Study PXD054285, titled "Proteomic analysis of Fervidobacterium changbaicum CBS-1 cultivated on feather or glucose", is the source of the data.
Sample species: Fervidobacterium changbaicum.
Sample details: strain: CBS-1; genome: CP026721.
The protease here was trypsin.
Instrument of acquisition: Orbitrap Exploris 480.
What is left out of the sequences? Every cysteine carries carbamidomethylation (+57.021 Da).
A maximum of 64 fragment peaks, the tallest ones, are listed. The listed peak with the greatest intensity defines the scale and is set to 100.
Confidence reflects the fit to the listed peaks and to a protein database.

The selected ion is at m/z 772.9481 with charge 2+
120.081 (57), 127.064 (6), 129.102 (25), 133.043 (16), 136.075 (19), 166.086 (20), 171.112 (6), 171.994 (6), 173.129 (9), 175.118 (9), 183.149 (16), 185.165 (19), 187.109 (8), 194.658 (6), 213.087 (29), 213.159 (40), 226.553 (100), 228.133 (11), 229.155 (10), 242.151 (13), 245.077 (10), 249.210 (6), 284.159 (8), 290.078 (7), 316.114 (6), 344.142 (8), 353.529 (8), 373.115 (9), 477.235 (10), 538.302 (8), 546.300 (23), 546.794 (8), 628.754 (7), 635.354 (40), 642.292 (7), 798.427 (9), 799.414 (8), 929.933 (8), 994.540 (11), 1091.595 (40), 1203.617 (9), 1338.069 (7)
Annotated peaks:
- y4+, 538.302
- y5+ +P, 635.354
- y6+ +Y, 798.427
- y8+ +PV, 994.540
- y9+ +P, 1091.595
- y9++, 546.300
- b2+ +VI, 213.159
- y1-H2O+, 129.102
- a2+, 185.165
- imm. F, 120.081
- imm. Y, 136.075
Best candidate: VIIQPPVYPPFFK, 99%
Modifications: none
Molecular formula: C80H117N15O16
Calculated monoisotopic mass: 1543.8803 Da
Mass error: +0.9 ppm
Intensity explained: 43%
Cleavages seen: 6 of 12
Source protein: cysteine-S-conjugate beta-lyase (CBS1_09430, A0AAE5XCT8)
Taxon: Fervidobacterium changbaicum
Precursor neutral mass: 1543.882 Da
Order not fixed by the main ion series: V1-I2, I3-Q4, P6-V7, P10-K13